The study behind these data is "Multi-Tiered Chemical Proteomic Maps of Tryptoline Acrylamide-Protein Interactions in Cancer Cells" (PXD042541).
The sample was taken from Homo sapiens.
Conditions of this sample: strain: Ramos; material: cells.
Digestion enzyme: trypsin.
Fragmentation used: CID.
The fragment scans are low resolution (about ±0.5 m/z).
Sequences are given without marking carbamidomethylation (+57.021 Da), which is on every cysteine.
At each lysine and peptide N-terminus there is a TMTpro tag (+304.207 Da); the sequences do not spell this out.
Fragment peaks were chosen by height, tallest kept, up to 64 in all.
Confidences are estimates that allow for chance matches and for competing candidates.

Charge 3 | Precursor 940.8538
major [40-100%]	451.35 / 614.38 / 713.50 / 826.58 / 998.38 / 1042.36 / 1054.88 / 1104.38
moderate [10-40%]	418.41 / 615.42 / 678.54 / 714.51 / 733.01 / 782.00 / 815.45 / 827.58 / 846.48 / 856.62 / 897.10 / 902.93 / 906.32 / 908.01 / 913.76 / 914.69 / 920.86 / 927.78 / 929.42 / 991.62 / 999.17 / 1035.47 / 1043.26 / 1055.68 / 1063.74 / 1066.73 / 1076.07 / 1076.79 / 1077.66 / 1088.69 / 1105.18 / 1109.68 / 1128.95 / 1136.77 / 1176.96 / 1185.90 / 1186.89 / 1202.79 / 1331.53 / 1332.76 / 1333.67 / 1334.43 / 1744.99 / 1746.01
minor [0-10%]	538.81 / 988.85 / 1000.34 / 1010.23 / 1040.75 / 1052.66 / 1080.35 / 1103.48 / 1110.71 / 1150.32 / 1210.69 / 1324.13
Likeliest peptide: IFVNTDDTYEELHLIVYK
Estimated confidence: 0.99
Precursor mass error: +5.4 ppm
Matched intensity: 53%
Bonds covered: 9 of 17
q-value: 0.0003
Protein's organism: Homo sapiens
Precursor neutral mass: 2819.540 Da
Order taken from the database: V3-D7, Y9-L12, H13-L14
Peak identities: 451.35 (y1); 614.38 (y2); 713.50 (y3); 826.58 (y4); 1076.79 (y6); 856.62 (y11(2+)); 1128.95 (y16(2+)); 418.41 (b1); 1109.68 (b7); 1210.69 (b8); 1744.99 (b12); 998.38 (b14(2+)); 1054.88 (b15(2+)); 1104.38 (b16(2+)); 1185.90 (b17(2+)); 678.54 (b9-H2O(2+)); 615.42 (y2 13C); 714.51 (y3 13C); 827.58 (y4 13C); 1077.66 (y6 13C); 1110.71 (b7 13C); 1746.01 (b12 13C)